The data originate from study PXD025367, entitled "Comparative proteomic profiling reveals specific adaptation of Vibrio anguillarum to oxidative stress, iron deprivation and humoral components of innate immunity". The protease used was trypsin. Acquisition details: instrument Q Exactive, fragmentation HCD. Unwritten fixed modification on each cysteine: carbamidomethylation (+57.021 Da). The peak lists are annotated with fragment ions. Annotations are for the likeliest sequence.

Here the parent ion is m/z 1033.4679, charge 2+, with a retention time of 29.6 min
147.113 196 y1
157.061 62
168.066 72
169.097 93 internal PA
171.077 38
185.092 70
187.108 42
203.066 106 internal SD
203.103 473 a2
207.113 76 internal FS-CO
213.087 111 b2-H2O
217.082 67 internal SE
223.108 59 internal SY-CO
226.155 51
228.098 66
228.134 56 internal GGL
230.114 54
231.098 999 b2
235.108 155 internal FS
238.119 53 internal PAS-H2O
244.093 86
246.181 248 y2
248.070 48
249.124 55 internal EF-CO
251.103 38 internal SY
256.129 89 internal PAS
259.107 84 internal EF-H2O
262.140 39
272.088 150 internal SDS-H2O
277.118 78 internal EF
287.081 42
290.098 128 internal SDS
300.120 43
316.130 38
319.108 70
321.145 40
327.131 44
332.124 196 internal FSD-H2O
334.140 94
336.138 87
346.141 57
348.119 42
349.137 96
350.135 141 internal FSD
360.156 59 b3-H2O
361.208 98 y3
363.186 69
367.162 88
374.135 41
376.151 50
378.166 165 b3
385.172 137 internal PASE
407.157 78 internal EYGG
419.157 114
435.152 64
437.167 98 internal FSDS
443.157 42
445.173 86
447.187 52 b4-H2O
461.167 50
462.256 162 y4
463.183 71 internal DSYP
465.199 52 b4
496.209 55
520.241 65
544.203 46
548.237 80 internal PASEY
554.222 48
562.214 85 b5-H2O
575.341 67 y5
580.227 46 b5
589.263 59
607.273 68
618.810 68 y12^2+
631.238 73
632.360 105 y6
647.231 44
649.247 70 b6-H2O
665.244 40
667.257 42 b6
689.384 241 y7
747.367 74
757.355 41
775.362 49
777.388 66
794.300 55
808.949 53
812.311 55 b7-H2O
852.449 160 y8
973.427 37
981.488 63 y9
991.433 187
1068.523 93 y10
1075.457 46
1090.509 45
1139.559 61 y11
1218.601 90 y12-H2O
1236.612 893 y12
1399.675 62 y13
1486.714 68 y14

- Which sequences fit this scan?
  TEFSDSYPASEYGGLTDVK
Est. probability: 99%

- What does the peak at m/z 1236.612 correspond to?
  Ion y12 is the peak at m/z 1236.612: the last 12 residues (PASEYGGLTDVK), charge 1+.

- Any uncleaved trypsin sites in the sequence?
  No missed cleavages.